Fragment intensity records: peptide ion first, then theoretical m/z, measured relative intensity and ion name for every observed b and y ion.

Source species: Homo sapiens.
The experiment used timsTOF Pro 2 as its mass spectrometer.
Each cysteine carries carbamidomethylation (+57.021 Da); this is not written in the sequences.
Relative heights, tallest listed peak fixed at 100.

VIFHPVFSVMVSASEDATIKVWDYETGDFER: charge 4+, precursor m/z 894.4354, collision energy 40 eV
• mz=360.2282; height=35.2; ann=b3
• mz=464.2580; height=35.2; ann=b8 2+
• mz=566.2569; height=51.1; ann=y4
• mz=579.3124; height=100.0; ann=b10 2+
• mz=623.2784; height=46.6; ann=y5
• mz=672.3627; height=50.0; ann=b12 2+
• mz=693.4083; height=62.5; ann=b6
• mz=724.3260; height=56.8; ann=y6
• mz=840.4767; height=13.6; ann=b7
• mz=853.3687; height=12.5; ann=y7
• mz=879.9203; height=25.0; ann=y14 2+
• mz=915.4388; height=29.5; ann=y15 2+
• mz=927.5087; height=55.7; ann=b8
• mz=959.4744; height=53.4; ann=b18 2+
• mz=1016.4319; height=40.9; ann=y8
• mz=1037.4736; height=39.8; ann=y17 2+
• mz=1116.5082; height=95.5; ann=y19 2+
• mz=1129.5981; height=12.5; ann=b21 2+
• mz=1157.6176; height=31.8; ann=b10
• mz=1160.0242; height=30.7; ann=y20 2+
• mz=1209.5585; height=11.4; ann=y21 2+
• mz=1280.1512; height=11.4; ann=b23 2+
• mz=1317.5382; height=97.7; ann=y10
• mz=1361.6829; height=26.1; ann=b24 2+
• mz=1416.6067; height=11.4; ann=y11

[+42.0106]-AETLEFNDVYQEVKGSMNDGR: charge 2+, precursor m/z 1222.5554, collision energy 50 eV
• mz=347.1674; height=22.2; ann=y3
• mz=457.2293; height=81.5; ann=b4
• mz=586.2719; height=37.0; ann=b5
• mz=736.3043; height=75.9; ann=y7
• mz=847.3832; height=77.8; ann=b7
• mz=864.3992; height=74.1; ann=y8
• mz=1061.4786; height=83.3; ann=b9
• mz=1224.5419; height=100.0; ann=b10
• mz=1383.6321; height=18.5; ann=y12
• mz=1482.7006; height=37.0; ann=y13
• mz=1580.7115; height=40.7; ann=b13
• mz=1597.7275; height=18.5; ann=y14

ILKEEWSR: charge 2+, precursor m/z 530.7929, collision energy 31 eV
• mz=448.2303; height=100.0; ann=y3
• mz=484.3130; height=18.2; ann=b4
• mz=577.2729; height=56.1; ann=y4
• mz=613.3555; height=19.7; ann=b5
• mz=706.3155; height=34.8; ann=y5
• mz=834.4105; height=95.5; ann=y6
• mz=886.4669; height=71.2; ann=b7
• mz=947.4945; height=31.8; ann=y7

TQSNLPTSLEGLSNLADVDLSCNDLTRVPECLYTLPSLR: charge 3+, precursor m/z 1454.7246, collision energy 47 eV
• mz=472.2878; height=53.1; ann=y4
• mz=544.2725; height=100.0; ann=b5
• mz=1071.5317; height=24.5; ann=b10
• mz=1241.6372; height=22.4; ann=b12
• mz=1348.6930; height=73.5; ann=y11
• mz=1458.2062; height=20.4; ann=b27 2+

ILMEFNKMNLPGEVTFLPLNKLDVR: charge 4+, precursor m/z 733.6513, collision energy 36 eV
• mz=227.1754; height=61.5; ann=b2
• mz=274.1874; height=87.7; ann=y2
• mz=358.2159; height=70.8; ann=b3
• mz=477.7902; height=100.0; ann=y8 2+
• mz=617.8198; height=55.4; ann=b10 2+
• mz=634.3269; height=73.8; ann=b5
• mz=744.4363; height=50.8; ann=y6
• mz=800.9565; height=30.8; ann=y14 2+
• mz=954.5731; height=61.5; ann=y8
• mz=1151.6023; height=92.3; ann=b20 2+
• mz=1214.7256; height=16.9; ann=y10

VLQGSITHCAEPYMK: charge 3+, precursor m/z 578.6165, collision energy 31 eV
• mz=278.1533; height=44.4; ann=y2
• mz=441.2166; height=80.7; ann=y3
• mz=518.2230; height=8.9; ann=y8 2+
• mz=534.2687; height=8.1; ann=b10 2+
• mz=538.2694; height=69.3; ann=y4
• mz=568.7468; height=100.0; ann=y9 2+
• mz=625.2888; height=23.4; ann=y10 2+
• mz=667.3120; height=37.9; ann=y5
• mz=668.8049; height=29.8; ann=y11 2+
• mz=697.3156; height=53.2; ann=y12 2+
• mz=738.3491; height=25.8; ann=y6
• mz=761.3448; height=16.1; ann=y13 2+
• mz=794.3683; height=8.9; ann=b14 2+
• mz=817.8869; height=50.0; ann=y14 2+
• mz=836.4625; height=26.6; ann=b8
• mz=898.3798; height=46.8; ann=y7
• mz=1035.4386; height=41.1; ann=y8
• mz=1136.4863; height=20.2; ann=y9
• mz=1249.5704; height=25.8; ann=y10
• mz=1393.6239; height=17.7; ann=y12

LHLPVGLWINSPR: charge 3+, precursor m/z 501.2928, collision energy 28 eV
• mz=251.1503; height=24.7; ann=b2
• mz=272.1717; height=90.3; ann=y2
• mz=280.6814; height=10.8; ann=b5 2+
• mz=309.1921; height=61.3; ann=b6 2+
• mz=359.2037; height=21.5; ann=y3
• mz=364.2343; height=41.9; ann=b3
• mz=443.2507; height=10.8; ann=y7 2+
• mz=473.2467; height=81.7; ann=y4
• mz=560.3555; height=58.1; ann=b5
• mz=586.3307; height=100.0; ann=y5
• mz=617.3770; height=52.7; ann=b6
• mz=730.4610; height=25.8; ann=b7
• mz=772.4100; height=39.8; ann=y6
• mz=916.5403; height=63.4; ann=b8
• mz=942.5156; height=11.8; ann=y8

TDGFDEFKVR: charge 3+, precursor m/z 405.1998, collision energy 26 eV
• mz=217.0819; height=52.9; ann=b2
• mz=274.1874; height=76.0; ann=y2
• mz=397.2138; height=66.4; ann=y6 2+
• mz=402.2823; height=74.0; ann=y3
• mz=470.7480; height=28.9; ann=y7 2+
• mz=520.2402; height=26.9; ann=b9 2+
• mz=549.3508; height=100.0; ann=y4
• mz=556.7722; height=63.5; ann=y9 2+
• mz=678.3933; height=99.0; ann=y5
• mz=793.4203; height=10.6; ann=y6
• mz=940.4887; height=20.2; ann=y7

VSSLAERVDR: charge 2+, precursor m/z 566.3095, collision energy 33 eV
• mz=274.1397; height=100.0; ann=b3
• mz=389.2143; height=81.2; ann=y3
• mz=458.2609; height=30.4; ann=b5
• mz=545.3154; height=60.9; ann=y4
• mz=743.4046; height=36.2; ann=b7
• mz=745.3951; height=65.2; ann=y6
• mz=842.4730; height=29.0; ann=b8
• mz=957.5000; height=81.2; ann=b9
• mz=1032.5432; height=15.9; ann=y9

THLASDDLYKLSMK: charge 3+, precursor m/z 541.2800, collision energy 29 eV
• mz=239.1139; height=87.7; ann=b2
• mz=278.1533; height=73.5; ann=y2
• mz=352.1979; height=64.3; ann=b3
• mz=365.1853; height=29.6; ann=y3
• mz=423.2350; height=13.3; ann=b4
• mz=441.7595; height=57.1; ann=y7 2+
• mz=478.2694; height=73.5; ann=y4
• mz=499.2730; height=40.8; ann=y8 2+
• mz=510.2671; height=20.4; ann=b5
• mz=600.3025; height=35.7; ann=y10 2+
• mz=606.3643; height=60.2; ann=y5
• mz=625.2940; height=75.5; ann=b6
• mz=629.3273; height=10.2; ann=b11 2+
• mz=635.8210; height=50.0; ann=y11 2+
• mz=672.8433; height=52.1; ann=b12 2+
• mz=692.3630; height=71.4; ann=y12 2+
• mz=740.3210; height=70.4; ann=b7
• mz=769.4277; height=100.0; ann=y6
• mz=853.4050; height=31.6; ann=b8
• mz=882.5117; height=10.2; ann=y7
• mz=997.5387; height=22.4; ann=y8
• mz=1016.4683; height=10.2; ann=b9
• mz=1112.5657; height=34.7; ann=y9
• mz=1144.5634; height=10.2; ann=b10
• mz=1199.5977; height=26.5; ann=y10
• mz=1270.6348; height=14.3; ann=y11